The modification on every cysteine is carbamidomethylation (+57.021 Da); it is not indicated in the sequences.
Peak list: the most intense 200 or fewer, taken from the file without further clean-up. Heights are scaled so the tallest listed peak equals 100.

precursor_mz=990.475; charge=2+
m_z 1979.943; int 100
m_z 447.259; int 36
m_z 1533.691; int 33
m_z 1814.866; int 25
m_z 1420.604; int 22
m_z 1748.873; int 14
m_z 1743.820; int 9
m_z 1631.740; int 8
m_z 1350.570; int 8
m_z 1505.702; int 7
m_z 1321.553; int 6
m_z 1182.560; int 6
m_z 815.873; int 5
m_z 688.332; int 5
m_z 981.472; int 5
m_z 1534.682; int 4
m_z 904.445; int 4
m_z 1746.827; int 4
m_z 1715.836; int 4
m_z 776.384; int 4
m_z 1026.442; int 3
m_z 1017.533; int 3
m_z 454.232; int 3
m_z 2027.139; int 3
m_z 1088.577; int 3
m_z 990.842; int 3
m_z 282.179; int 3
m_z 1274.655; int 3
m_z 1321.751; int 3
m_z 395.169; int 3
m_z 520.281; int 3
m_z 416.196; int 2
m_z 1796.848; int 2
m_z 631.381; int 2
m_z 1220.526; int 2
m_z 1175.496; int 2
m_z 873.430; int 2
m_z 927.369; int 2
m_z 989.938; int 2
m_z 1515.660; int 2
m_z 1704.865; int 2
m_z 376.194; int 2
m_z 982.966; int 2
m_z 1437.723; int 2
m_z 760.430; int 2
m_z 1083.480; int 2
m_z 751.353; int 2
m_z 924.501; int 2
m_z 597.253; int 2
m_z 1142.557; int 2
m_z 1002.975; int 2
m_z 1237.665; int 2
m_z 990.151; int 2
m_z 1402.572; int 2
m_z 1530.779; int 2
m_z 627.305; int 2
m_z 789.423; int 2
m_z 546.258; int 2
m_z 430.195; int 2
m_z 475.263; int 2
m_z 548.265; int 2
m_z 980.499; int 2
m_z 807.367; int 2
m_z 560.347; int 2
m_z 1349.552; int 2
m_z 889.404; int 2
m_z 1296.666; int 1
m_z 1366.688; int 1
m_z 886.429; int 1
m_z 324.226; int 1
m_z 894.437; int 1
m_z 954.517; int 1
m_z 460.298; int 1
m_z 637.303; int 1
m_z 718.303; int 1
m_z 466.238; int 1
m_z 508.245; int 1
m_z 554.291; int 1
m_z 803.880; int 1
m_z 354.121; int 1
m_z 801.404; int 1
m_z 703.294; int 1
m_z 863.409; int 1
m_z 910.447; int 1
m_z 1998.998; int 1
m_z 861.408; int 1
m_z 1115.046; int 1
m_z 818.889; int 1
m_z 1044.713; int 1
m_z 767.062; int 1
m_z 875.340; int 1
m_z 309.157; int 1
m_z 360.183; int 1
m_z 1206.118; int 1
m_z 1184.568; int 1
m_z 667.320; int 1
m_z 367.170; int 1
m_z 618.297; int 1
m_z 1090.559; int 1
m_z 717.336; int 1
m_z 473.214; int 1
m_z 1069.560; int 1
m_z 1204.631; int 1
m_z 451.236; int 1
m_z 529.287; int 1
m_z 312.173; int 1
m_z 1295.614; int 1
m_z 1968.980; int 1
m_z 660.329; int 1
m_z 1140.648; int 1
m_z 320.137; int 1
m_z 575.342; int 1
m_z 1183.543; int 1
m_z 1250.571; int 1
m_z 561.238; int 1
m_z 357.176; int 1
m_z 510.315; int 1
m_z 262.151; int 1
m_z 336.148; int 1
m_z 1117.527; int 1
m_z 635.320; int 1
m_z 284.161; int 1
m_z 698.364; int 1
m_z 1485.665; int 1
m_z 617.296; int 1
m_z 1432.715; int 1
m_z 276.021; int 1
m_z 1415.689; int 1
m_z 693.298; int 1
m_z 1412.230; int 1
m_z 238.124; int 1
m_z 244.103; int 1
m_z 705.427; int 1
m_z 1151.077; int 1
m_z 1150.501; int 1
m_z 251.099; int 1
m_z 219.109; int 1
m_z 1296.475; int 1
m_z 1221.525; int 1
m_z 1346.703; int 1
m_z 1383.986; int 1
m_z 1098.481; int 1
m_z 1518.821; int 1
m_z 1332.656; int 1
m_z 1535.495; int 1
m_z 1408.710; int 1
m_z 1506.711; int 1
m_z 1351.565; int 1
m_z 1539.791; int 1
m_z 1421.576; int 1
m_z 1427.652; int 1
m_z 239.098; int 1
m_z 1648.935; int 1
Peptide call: KGDTFSCMVGHEALPLAF
Match confidence: confident
PTMs: only the fixed ones
Explained intensity: 58%
Protein: Immunoglobulin heavy constant alpha 1 (IGHA1, P01876)
Taxon: Homo sapiens
Measured neutral mass: 1978.935 Da
Order not fixed by the main ion series: K1-M8
Assigned peaks: internal GHEA = 395.169, y4 = 447.259, y5 = 560.347, b6-H2O = 618.297, y6 = 631.381, y7 = 760.430, b15-NH3^2 = 807.367, b15^2 = 815.873, b16-H2O^2 = 863.409, b8 = 927.369, y9 = 954.517, p-H2O^2 = 981.472, b9 = 1026.442, b10 = 1083.480, b11 = 1220.526, b11 isotope = 1221.525, b12 = 1349.552, b13-H2O = 1402.572, b13 = 1420.604, a14 = 1505.702, a14 isotope = 1506.711, b14-H2O = 1515.660, b14 = 1533.691, b14 isotope = 1534.682, a16 = 1715.836, b16 = 1743.820, b17-H2O = 1796.848, b17 = 1814.866, p = 1979.943

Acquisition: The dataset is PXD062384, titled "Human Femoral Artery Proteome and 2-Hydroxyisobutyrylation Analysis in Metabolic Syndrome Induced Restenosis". Taxonomy: Homo sapiens. The protease here was trypsin. Data were collected on timsTOF Pro. Charge deconvolution was applied to those fragments whose charge was readable.